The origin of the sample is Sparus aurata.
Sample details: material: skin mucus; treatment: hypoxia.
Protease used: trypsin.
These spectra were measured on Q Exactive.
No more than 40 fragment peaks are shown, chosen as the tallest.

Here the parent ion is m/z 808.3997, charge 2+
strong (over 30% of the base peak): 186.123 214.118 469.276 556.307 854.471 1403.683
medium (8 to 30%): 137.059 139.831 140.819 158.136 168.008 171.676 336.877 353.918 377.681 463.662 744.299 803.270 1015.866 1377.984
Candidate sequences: {"NVSADSSTGGALSPAGPK": "60%"}
Measured neutral mass: 1614.785 Da
Interpreted peaks:
- y5, 469.276
- y6 +S, 556.307
- y10, 854.471
- b2 +NV, 214.118
- a2, 186.123